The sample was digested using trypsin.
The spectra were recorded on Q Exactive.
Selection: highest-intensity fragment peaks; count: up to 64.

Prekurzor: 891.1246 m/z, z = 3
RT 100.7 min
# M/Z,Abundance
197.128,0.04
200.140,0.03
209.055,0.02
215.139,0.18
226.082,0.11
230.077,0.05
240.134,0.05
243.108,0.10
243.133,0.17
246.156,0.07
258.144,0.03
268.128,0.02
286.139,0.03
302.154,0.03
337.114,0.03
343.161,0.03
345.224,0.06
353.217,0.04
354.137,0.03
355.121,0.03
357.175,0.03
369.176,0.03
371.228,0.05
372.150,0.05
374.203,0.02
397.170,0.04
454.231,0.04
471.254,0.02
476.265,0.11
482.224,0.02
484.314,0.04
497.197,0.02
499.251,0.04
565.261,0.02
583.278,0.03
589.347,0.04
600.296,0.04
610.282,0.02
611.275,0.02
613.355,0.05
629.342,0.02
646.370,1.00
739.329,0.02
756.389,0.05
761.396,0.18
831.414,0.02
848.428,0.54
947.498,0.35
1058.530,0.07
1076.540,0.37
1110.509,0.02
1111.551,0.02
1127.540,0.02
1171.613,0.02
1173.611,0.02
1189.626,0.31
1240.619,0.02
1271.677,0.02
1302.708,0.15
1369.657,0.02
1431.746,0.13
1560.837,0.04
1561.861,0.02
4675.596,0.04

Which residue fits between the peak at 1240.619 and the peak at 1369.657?
The spacing of 129.038 matches glutamate (E), whose residue mass is 129.043.

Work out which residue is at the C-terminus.
Arginine, R.

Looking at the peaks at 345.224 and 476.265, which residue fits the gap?
The step is 131.041; methionine (M) has residue mass 131.040 and matches it.

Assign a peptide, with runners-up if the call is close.
IENQEGVDNIKEILEVSDGLMVAR
Assignment confidence: firm, 98%
Other candidates: none in contention

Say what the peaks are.
- a2, 215.139
- internal DN, 230.077
- internal KE-H2O, 240.134
- internal NQ, 243.108
- b2, 243.133
- y2, 246.156
- internal KE, 258.144
- internal EGV-H2O, 268.128
- internal EGV, 286.139
- internal GLM, 302.154
- internal DNI, 343.161
- y3, 345.224
- internal IKE-H2O, 353.217
- internal ENQ-H2O, 354.137
- b3, 357.175
- internal IKE, 371.228
- internal ENQ, 372.150
- internal DNIK, 471.254
- y4, 476.265
- internal IKEI, 484.314
- y5, 589.347
- y6-NH3, 629.342
- y6, 646.370
- y7, 761.396
- y8, 848.428
- y9, 947.498
- y10-H2O, 1058.530
- y10, 1076.540
- y11-H2O, 1171.613
- y11, 1189.626
- b11, 1240.619
- y12, 1302.708
- b12, 1369.657
- y13, 1431.746

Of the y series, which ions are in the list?
y2, y3, y4, y5, y6, y7, y8, y9, y10, y11, y12 and y13.

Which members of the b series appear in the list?
b2, b3, b11 and b12.